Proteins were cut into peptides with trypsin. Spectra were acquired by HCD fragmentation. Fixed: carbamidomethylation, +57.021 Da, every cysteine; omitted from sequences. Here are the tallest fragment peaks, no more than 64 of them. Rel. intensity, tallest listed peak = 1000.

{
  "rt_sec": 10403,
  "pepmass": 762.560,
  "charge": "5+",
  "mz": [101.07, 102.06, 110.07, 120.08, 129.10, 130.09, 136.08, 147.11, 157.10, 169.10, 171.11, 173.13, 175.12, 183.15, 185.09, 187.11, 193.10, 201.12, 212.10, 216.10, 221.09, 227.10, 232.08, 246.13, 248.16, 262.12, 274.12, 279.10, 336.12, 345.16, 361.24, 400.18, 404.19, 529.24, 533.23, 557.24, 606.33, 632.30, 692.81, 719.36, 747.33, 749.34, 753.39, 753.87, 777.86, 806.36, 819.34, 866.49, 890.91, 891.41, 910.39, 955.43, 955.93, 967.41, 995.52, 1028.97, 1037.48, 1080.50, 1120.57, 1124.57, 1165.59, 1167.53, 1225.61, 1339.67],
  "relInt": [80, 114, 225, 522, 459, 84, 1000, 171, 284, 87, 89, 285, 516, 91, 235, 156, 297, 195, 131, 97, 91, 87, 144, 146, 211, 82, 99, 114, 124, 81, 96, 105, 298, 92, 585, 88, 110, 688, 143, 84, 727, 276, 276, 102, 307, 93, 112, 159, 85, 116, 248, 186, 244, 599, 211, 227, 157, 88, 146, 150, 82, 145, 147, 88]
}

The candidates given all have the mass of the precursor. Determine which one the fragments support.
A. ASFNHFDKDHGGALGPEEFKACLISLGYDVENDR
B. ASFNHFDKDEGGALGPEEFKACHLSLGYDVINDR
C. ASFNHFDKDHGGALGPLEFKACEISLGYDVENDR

A.

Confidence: 0.99
Assignments:
m/z 136.08: Imm-Y
m/z 747.33: y6
m/z 632.30: y5
m/z 967.41: y8
m/z 533.23: y4
m/z 120.08: Imm-F
m/z 175.12: y1
m/z 777.86: b15++
m/z 404.19: y3
m/z 193.10: internal-GY-CO
m/z 173.13: internal-IS-CO
m/z 749.34: b14++
m/z 910.39: y7
m/z 955.93: b18++ iso1
m/z 1028.97: b19++
m/z 110.07: Imm-H
m/z 201.12: internal-IS
m/z 955.43: b18++
m/z 246.13: internal-CL-CO
m/z 1167.53: y10
m/z 232.08: internal-AC
m/z 692.81: b13++
m/z 336.12: internal-GYD
m/z 891.41: b17++ iso1
m/z 102.06: Imm-E
m/z 279.10: internal-YD
m/z 819.34: b7
m/z 274.12: internal-CL
m/z 221.09: internal-GY
m/z 171.11: internal-LG
m/z 557.24: b5
m/z 1080.50: y9
m/z 227.10: internal-PE
m/z 890.91: b17++
m/z 262.12: internal-FN
m/z 345.16: internal-ACL